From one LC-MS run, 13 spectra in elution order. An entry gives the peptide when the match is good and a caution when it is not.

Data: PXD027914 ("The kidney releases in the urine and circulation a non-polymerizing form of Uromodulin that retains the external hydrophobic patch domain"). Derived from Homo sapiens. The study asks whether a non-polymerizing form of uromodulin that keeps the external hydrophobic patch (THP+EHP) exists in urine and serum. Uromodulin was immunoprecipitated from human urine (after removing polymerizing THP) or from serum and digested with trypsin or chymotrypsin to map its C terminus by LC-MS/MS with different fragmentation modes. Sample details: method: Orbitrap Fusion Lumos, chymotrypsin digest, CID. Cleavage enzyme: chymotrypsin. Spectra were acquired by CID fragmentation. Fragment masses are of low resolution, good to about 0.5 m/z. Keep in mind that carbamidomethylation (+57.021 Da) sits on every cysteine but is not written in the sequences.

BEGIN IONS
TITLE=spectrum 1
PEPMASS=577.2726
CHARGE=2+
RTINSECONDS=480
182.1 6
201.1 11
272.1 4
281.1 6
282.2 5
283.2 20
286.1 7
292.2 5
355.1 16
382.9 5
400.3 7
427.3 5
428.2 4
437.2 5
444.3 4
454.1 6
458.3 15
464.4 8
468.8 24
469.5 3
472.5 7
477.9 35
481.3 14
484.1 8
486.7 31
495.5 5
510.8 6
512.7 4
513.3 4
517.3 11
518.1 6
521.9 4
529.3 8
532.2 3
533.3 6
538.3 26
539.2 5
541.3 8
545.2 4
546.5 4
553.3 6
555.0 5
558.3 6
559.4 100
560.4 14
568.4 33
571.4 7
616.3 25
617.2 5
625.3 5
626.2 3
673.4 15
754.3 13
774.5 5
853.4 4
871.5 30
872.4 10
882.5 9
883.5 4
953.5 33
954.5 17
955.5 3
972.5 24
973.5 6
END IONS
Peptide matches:
1. AEAKESGPTTY - 0.99
Calculated monoisotopic mass: 1152.5299 Da
Fragment assignments: parent-H2O++ 568.4, y9 953.5, b10++ 486.7, b9 871.5, y5 538.3, b6 616.3, b10 972.5, y2 283.2, b7 673.4, y4 481.3, y7 754.3, b2 201.1, b9 13C 872.4, y8 882.5, b5 529.3, b4 400.3, b10 13C 973.5, y1 182.1, y5 13C 539.2, y6 625.3, b6 13C 617.2, y8 13C 883.5, b3 272.1, b9-H2O 853.4

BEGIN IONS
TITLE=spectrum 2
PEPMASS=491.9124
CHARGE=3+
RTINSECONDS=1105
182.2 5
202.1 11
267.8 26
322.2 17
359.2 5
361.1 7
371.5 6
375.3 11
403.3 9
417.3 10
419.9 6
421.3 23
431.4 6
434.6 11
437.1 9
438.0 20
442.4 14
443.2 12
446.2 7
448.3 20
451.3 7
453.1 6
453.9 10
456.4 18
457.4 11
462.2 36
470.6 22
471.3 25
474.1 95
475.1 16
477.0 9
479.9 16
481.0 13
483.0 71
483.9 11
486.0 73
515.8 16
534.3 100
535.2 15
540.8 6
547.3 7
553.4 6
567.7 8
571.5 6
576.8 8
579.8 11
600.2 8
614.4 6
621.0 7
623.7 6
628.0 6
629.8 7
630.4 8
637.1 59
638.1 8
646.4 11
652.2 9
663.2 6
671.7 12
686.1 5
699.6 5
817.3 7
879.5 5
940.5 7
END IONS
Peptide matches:
1. SNNQRPSGVPDRF - 0.99
Calculated monoisotopic mass: 1472.7120 Da
Fragment assignments: y4 534.3, parent-H2O+++ 486.0, y11++ 637.1, y4++ 267.8, b8++ 421.3, y8++ 438.0, y2 322.2, y9++ 515.8, y4 13C 535.2, b2 202.1, y10++ 579.8, y3 or b12+++ 437.1, b11++ 576.8, b5 600.2, b9 940.5

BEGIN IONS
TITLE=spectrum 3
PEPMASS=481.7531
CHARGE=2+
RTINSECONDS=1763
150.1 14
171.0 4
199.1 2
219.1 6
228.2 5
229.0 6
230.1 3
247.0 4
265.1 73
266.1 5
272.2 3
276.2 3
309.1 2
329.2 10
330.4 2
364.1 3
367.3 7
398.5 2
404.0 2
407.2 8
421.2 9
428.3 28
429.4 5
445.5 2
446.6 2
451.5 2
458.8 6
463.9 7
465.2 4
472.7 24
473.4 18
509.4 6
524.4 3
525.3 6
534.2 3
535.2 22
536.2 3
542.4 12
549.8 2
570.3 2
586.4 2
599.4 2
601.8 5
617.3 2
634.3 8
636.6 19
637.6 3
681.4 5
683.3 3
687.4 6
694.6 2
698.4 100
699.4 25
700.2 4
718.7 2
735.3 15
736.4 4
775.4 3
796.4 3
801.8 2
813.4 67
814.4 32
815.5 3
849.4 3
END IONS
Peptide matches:
1. KVTVNGVDM - 0.99
Calculated monoisotopic mass: 961.4903 Da
Fragment assignments: b7 698.4, y2 265.1, b8 813.4, b8 13C 814.4, b4 428.3, b7 13C 699.4, parent-H2O++ 472.7, y5 535.2, y7 735.3, y1 150.1, b5 542.4, b3 329.2, y4 421.2, y6 634.3, b8++ 407.2, b5-NH3 525.3, b2 228.2, b4 13C 429.4, b7-NH3 681.4, y2-H2O 247.0, y7 13C 736.4, b8-NH3 796.4, y3 364.1, y5 13C 536.2, b5-H2O 524.4, y6-NH3 617.3, b6 599.4

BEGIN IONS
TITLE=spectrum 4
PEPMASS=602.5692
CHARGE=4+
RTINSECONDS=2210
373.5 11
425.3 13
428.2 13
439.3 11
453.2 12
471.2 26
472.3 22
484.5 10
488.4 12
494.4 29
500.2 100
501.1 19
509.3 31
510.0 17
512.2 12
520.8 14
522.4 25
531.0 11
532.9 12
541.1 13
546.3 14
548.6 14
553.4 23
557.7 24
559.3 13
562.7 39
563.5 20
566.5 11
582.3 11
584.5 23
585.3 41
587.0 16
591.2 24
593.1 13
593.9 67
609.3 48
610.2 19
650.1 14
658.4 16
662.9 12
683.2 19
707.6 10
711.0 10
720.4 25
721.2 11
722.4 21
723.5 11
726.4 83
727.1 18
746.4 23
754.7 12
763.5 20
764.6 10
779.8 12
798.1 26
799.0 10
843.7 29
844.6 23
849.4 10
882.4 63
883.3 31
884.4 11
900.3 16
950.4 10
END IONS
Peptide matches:
1. KQKVSVNERVM[+15.9949]PICLPSKDY - 0.90
Calculated monoisotopic mass: 2406.2399 Da
Fragment assignments: y7 882.4, y5 609.3, b10++ 585.3, b14+++ 562.7, b13+++ 509.3, y7 13C 883.3, b14++ 843.7, b5-H2O 553.4, y6 722.4, b13++ 763.5, y5 13C 610.2, b11++ 658.4, b15++ 900.3, y3 425.3, y4 512.2, y6 13C 723.5, b4 484.5

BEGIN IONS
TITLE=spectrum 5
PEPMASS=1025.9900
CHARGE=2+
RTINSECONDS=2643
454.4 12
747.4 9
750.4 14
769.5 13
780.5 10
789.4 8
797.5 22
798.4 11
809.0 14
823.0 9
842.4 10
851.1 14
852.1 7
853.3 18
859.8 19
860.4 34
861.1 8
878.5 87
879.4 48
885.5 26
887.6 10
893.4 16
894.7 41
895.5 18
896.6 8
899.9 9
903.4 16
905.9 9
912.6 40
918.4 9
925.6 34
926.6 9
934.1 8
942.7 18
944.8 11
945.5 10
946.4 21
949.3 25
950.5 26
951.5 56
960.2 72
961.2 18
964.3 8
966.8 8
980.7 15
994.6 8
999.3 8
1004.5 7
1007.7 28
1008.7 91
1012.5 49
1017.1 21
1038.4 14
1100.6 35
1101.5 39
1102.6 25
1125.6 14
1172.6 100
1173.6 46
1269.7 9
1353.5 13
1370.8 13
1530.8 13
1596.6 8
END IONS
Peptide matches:
1. RPTVSQQQSCPTCSTSLL isolated at M+1 - 0.99
Calculated monoisotopic mass: 2048.9619 Da
Fragment assignments: b10 1172.6, y8 878.5, b17++ 960.2, b9 1012.5, y8 13C 879.4, b10 13C 1173.6, b8 925.6, b7 797.5, b16++ 903.4, y9 1038.4, y10 1125.6, b13 1530.8, b12 1370.8, a7 769.5, b4 454.4, b7 13C 798.4, b7-NH3 780.5, b11 1269.7, b8 13C 926.6, y14 1596.6, b9-H2O 994.6

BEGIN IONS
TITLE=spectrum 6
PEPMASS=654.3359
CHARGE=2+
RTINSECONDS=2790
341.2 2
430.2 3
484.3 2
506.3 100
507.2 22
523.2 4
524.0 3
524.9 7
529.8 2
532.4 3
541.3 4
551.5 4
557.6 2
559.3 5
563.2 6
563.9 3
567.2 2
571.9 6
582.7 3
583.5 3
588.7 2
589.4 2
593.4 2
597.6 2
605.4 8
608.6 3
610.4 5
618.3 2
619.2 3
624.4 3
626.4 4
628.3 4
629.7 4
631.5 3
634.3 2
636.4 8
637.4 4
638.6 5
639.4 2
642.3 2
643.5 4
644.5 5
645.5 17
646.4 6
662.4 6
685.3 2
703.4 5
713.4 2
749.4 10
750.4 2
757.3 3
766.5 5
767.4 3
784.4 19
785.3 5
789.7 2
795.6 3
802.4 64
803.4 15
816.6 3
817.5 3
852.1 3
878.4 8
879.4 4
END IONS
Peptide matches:
1. AASSLQ[+0.9840]SGVPSRF - 0.99
Calculated monoisotopic mass: 1306.6517 Da
Fragment assignments: y4 506.3, b9 802.4, y4 13C 507.2, b9-H2O 784.4, parent-H2O++ 645.5, b9 13C 803.4, y7 749.4, y5 605.4, y8 878.4, y6 662.4, b8 703.4, b6 559.3, b6-H2O 541.3, b7-H2O 628.3, y8 13C 879.4, b5 430.2, y7 13C 750.4, b8-H2O 685.3

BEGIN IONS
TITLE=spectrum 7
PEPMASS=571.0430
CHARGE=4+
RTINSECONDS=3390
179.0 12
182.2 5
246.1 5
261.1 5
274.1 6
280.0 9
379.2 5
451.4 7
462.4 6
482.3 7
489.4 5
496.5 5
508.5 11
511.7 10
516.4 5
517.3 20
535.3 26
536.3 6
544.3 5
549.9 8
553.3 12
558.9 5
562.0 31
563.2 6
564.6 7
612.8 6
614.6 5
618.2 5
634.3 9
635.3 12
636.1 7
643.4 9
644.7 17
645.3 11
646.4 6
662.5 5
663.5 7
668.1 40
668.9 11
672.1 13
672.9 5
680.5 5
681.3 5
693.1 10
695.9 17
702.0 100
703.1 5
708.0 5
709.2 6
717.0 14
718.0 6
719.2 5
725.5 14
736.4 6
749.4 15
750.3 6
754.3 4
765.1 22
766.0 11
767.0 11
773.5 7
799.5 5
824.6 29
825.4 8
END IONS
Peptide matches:
1. GFCKGSVIQKALGGEDVRVTC - 0.99
Calculated monoisotopic mass: 2280.1355 Da
Fragment assignments: b20+++ 702.0, b19+++ 668.1, b16++ 824.6, y4 535.3, y4-H2O 517.3, y6 749.4, y13++ 717.0, y10++ or b10++ 553.3, y1 179.0, b18+++ 635.3, b15++ 767.0, b12++ 645.3, b15+++ 511.7, y2 280.0, y5 634.3, y14++ 773.5, y4 13C 536.3, y6 13C 750.3, b7 736.4, y3 379.2

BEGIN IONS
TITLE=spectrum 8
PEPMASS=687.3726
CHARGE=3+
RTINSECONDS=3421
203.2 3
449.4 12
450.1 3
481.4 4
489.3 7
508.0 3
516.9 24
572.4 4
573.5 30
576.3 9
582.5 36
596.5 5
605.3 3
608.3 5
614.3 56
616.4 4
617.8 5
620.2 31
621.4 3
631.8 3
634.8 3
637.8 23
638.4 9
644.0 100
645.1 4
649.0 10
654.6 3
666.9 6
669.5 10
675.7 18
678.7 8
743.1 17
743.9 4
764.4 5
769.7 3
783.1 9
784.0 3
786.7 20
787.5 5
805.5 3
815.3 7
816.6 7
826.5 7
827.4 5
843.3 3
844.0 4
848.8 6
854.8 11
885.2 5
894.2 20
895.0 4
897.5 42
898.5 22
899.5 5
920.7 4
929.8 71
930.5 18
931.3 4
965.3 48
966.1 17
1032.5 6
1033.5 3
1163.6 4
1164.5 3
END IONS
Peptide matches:
1. KGPSVFPLAPSSKSTSGGTAAL - 0.99
Calculated monoisotopic mass: 2059.0950 Da
Fragment assignments: b21+++ 644.0, b20++ 929.8, b21++ 965.3, b9 897.5, y13++ 582.5, b20+++ 620.2, y13-H2O++ 573.5, b9 13C 898.5, b19++ 894.2, b16++ 786.7, b15++ 743.1, b9++ 449.4, b13++ 649.0, y7 576.3, b8 826.5, y6 489.3, y9 764.4, y14++ 617.8, y13 1163.6, b6 616.4, y2 203.2, y13 13C 1164.5

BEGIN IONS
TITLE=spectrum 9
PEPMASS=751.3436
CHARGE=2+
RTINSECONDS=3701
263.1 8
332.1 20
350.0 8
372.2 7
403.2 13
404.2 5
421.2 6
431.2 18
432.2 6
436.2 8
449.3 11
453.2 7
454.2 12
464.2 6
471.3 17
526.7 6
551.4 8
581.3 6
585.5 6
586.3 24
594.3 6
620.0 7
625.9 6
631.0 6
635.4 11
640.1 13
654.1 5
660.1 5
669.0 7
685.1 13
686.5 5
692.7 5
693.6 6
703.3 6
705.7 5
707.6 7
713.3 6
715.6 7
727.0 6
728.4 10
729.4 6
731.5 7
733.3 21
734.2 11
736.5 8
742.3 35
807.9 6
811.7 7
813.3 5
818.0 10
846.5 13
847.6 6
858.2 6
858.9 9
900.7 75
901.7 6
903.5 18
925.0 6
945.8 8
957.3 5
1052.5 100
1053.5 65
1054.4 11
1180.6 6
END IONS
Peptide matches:
1. FDSVPTSRECVGF isolated at M+1 - 0.75
Fragment assignments: y9 1052.5, y9 13C 1053.5, parent-H2O++ 742.3, b3-H2O 332.1, b4-H2O 431.2, b11++ 640.1, b4 449.3, b3 350.0, b2 263.1, y9++ 526.7, a4 421.2, y4-H2O 464.2, b4-H2O 13C 432.2

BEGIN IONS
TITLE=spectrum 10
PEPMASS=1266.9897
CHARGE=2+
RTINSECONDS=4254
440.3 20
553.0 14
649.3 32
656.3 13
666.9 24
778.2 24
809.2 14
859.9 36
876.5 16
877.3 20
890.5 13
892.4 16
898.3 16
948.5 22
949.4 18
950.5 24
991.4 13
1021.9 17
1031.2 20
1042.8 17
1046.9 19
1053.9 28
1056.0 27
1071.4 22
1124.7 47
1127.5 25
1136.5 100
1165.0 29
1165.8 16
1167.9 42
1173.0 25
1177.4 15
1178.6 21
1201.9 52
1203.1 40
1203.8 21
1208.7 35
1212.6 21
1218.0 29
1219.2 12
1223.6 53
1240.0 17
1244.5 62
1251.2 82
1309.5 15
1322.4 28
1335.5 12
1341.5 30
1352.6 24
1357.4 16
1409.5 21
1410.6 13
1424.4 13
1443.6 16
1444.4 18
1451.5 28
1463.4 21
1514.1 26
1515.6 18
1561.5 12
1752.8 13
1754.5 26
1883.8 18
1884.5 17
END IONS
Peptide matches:
1. STWDNDNDKFEGNCAEQDGSGW isolated at M+1 - 0.85
Calculated monoisotopic mass: 2530.9568 Da
Fragment assignments: b10 1223.6, y6 649.3, b11 1352.6, y7 778.2, b8 948.5, b12 1409.5, b16 1883.8, y18++ 1021.9, y12 1309.5, b12 13C 1410.6, y9-H2O 991.4, b11-NH3 1335.5

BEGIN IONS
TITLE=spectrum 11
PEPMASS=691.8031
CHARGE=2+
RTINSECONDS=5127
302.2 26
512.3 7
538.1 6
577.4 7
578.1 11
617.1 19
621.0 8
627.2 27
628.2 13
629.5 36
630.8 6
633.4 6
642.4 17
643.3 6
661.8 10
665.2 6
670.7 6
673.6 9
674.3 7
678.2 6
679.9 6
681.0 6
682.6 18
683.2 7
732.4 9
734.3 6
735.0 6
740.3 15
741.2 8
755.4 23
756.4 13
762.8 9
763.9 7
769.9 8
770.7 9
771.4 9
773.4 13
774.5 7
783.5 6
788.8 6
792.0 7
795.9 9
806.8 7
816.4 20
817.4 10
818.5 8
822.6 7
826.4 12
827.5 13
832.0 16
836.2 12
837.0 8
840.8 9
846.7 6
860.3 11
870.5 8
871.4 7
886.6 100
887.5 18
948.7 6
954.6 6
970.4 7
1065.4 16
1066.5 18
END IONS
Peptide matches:
1. NTTPPMLDSDGSF isolated at M+1 - 0.90
Calculated monoisotopic mass: 1380.5867 Da
Fragment assignments: y6 627.2, b7 755.4, parent-H2O++ 682.6, b6 642.4, y10 1065.4, y7 740.3, y6 13C 628.2, b7 13C 756.4, y7 13C 741.2, b8 870.5, y5 512.3, b6 13C 643.3

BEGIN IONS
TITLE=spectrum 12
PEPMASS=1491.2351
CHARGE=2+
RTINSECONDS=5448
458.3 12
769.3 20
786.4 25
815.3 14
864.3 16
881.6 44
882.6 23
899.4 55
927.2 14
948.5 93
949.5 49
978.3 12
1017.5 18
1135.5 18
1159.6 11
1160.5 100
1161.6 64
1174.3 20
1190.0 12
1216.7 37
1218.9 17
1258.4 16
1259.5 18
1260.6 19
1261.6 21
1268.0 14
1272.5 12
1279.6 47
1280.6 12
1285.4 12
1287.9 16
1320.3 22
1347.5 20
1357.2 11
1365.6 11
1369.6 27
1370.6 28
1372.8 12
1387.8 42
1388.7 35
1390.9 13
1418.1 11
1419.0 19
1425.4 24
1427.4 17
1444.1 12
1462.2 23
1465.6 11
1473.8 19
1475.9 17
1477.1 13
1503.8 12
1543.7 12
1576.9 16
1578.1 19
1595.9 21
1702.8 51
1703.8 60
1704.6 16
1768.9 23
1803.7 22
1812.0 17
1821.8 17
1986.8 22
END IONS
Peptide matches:
1. EGVQKEDIPPADLSDQVPDTESETRIL - 0.90
Calculated monoisotopic mass: 2980.4513 Da
Fragment assignments: y10 1160.5, y8 948.5, y10 13C 1161.6, y15 13C 1703.8, b8 899.4, y15 1702.8, y8 13C 949.5, b12 1279.6, b8-H2O 881.6, y12 1387.8, y12 13C 1388.7, y12-NH3 1370.6, y12-H2O or b25++ 1369.6, b7 786.4, b8-H2O 13C 882.6, b12-H2O 1261.6, b7-NH3 769.3, b19++ 1017.5, y11 1259.5, b17 1821.8, b12 13C 1280.6

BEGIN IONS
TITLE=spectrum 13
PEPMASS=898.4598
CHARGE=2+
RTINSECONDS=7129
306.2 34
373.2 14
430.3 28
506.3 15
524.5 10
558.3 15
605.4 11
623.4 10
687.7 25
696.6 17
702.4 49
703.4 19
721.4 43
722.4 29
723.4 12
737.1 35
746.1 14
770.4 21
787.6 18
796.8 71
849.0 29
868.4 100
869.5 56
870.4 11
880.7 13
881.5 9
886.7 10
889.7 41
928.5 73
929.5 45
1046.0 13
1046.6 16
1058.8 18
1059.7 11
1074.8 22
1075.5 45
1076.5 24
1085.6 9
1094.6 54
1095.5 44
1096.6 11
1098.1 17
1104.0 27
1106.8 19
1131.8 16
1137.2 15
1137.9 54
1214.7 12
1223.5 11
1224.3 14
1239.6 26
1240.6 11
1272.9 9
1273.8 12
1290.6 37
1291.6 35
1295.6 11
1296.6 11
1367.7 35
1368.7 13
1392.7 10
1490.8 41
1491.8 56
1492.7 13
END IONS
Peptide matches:
1. CLVKGYFPEPVTVTW - 0.99
Calculated monoisotopic mass: 1794.9015 Da
Fragment assignments: b7 868.4, y8 928.5, b7 13C 869.5, b9 1094.6, y6 702.4, y8 13C 929.5, y9 1075.5, b9 13C 1095.5, b6 721.4, parent-H2O++ 889.7, b13 1490.8, b11 1290.6, b11 13C 1291.6, y2 306.2, b12++ 696.6, b5 558.3, y4 506.3, b3 373.2, b13++ 746.1, y11 1295.6, y5 605.4, y11 13C 1296.6